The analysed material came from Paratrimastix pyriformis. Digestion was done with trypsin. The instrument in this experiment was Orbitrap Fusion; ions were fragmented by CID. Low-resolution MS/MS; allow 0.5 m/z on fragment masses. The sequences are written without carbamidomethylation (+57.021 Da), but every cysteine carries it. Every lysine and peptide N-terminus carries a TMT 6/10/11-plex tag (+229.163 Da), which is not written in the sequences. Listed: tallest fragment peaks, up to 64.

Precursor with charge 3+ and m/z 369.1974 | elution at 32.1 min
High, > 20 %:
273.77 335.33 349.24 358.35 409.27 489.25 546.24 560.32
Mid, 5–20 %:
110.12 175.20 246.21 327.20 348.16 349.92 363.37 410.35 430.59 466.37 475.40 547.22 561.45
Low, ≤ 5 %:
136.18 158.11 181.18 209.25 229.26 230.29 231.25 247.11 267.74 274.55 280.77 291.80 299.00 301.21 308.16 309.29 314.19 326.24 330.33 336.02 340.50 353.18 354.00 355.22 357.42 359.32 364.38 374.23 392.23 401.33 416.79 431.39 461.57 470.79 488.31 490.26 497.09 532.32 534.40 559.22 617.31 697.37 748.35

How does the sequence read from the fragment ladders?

Precursor at m/z 369.1974 and 3+, hence neutral mass 1104.570 Da.

y series read C-terminus first; origin at water plus a proton (19.018):
y1 175.20: +156.18 = R
y2 246.21: +71.01 = A
y3 409.27: +163.06 = Y
y4 546.24: +136.97 = H
y5 617.31: +71.07 = A
y6 748.35: +131.04 = M
From the last y ion up to MH+: 357.23 = Q with the terminal +229.16

Take a proton (1.007) as the start and read the b series from the N-terminus:
b1 358.35: +357.34 = Q with the terminal +229.16
b2 489.25: +130.90 = M
b3 560.32: +71.07 = A
b4 697.37: +137.05 = H
Difference between MH+ less water and the last b ion: 390.20 = a gap that this step does not resolve

With a calculated mass of 1104.570 Da, QMAHYAR is the matched peptide.

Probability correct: 99%
Fragment assignments: 110.12 -> imm H, 136.18 -> imm Y, 175.20 -> y1, 246.21 -> y2, 273.77 -> y4²⁺, 309.29 -> y5²⁺, 349.24 -> b4²⁺, 358.35 -> b1, 359.32 -> b1 iso1, 363.37 -> p-H2O³⁺, 392.23 -> y3-NH3, 409.27 -> y3, 410.35 -> y3 iso1, 466.37 -> b6²⁺, 489.25 -> b2, 490.26 -> b2 iso1, 532.32 -> a3, 546.24 -> y4, 547.22 -> y4 iso1, 560.32 -> b3, 561.45 -> b3 iso1, 617.31 -> y5, 697.37 -> b4, 748.35 -> y6